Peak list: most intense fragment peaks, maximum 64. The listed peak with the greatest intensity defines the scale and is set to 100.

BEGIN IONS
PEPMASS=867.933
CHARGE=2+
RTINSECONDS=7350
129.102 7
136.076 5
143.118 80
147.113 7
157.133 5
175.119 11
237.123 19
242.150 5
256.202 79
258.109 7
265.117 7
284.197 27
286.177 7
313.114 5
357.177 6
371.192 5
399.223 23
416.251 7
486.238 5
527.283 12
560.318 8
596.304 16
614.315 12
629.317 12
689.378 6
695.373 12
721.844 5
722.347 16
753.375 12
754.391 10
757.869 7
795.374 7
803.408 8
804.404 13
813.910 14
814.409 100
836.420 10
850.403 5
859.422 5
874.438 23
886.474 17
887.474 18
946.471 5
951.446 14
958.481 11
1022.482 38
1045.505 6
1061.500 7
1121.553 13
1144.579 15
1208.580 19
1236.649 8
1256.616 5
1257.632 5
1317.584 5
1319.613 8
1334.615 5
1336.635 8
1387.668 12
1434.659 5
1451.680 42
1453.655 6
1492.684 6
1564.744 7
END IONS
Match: (+57.02)-ILDQSVADM(+15.99)QSDLVK, probability 0.80
Measured neutral mass: 1733.851 Da
Interpreted peaks: y1 (147.113); y6 (689.378); y7 (836.420); y8 (951.446); y9 (1022.482); y10 (1121.553); y11 (1208.580); y12 (1336.635); y13 (1451.680); y14 (1564.744); b2 (284.197); b3 (399.223); b4 (527.283); b5 (614.315); y1-H2O (129.102); y9-CH4SO (958.481); y11-CH4SO (1144.579); y12-NH3 (1319.613); y13-CH4SO (1387.668); b5-H2O (596.304); b6-H2O (695.373); a1 (143.118); a2 (256.202); precursor-NH3++ (859.422); int. LDQ (357.177)

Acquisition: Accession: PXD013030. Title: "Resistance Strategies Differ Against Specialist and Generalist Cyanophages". Cleaved with trypsin. Fragmentation was carried out by HCD, with Q Exactive as the instrument.